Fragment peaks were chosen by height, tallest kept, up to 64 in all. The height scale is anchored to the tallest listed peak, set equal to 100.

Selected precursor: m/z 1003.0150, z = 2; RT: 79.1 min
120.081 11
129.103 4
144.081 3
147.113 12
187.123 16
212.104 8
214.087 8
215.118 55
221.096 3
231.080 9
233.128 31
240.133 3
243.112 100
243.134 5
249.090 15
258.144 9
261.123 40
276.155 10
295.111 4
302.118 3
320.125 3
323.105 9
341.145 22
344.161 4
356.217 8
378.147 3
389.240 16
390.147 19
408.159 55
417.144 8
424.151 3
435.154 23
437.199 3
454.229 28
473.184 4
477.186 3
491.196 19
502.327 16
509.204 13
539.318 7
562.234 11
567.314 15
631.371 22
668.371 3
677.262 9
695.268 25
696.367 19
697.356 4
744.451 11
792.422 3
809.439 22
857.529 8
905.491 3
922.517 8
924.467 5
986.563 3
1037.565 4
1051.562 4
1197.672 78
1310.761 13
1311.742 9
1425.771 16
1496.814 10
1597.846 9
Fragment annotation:
243.112 b2-18
1197.672 y10
408.159 b3
261.123 b2
233.128 a2
454.229 int LPNE
695.268 b6
435.154 int M(ox)TAD
341.145 int PNE
631.371 y5
491.196 b4-18
390.147 b3-18
1425.771 y12
389.240 y3
502.327 y4
567.314 int PNELI
249.090 int M(ox)T
509.204 b4
1310.761 y11
147.113 y1
562.234 b5-18
120.081 imm(F)
744.451 y6
276.155 y2
1496.814 y13
1597.846 y14
258.144 y2-18
231.080 int M(ox)T-18
677.262 b6-18
857.529 y7
212.104 int PN
356.217 int ELI
243.134 int EL
344.161 b3-64
129.103 y1-18
295.111 int FM(ox)
986.563 y8
221.096 int M(ox)T-28
302.118 int M(ox)TA-18
320.125 int M(ox)TA
Candidate peptides:
1) (ac)-AFM(ox)TADLPNELIELLEK (confidence 0.85)
Modifications: acetylation on the N-terminus and oxidation on M3
Chemical formula: C90H145N19O30S
Share of listed intensity explained: 78%
Bonds covered: 14 of 16
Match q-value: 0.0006
Neutral mass: 2004.015 Da
Stretches of unproven order: A1-F2, P8-N9

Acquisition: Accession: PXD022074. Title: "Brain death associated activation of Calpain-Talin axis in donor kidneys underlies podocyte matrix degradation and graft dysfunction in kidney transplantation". Biological source: Homo sapiens. Digested with trypsin. Measured on Q Exactive HF.